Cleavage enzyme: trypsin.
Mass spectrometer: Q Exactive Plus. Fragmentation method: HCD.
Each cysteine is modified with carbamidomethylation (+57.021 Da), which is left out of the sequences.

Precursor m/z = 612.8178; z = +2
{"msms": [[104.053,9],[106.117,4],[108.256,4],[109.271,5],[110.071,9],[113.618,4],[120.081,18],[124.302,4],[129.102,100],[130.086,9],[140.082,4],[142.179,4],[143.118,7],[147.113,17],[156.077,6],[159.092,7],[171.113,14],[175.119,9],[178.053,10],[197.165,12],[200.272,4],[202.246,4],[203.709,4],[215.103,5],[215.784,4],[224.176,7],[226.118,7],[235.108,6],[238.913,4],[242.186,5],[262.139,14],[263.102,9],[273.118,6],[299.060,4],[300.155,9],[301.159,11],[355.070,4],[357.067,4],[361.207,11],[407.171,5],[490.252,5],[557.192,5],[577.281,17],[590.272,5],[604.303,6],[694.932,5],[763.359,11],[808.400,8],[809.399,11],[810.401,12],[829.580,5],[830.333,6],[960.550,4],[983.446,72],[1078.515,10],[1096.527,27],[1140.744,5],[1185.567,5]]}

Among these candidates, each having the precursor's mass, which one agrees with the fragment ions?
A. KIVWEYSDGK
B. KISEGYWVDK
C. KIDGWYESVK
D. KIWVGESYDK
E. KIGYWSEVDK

The answer is KIGYWSEVDK, option E. Matched b and y ion counts: 5 for A, 7 for B, 5 for C, 6 for D and 10 for E.

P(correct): 99%
Matched peaks: y(1)-18 129.102 | y(1)-17 130.086 | y(1) 147.113 | immonium W 159.092 | b(2)-18 224.176 | b(2) 242.186 | y(2) 262.139 | y(3) 361.207 | int(GYW) 407.171 | y(4) 490.252 | y(5) 577.281 | precursor-17^2 604.303 | y(6) 763.359 | y(8) 983.446 | b(9) 1078.515 | y(9) 1096.527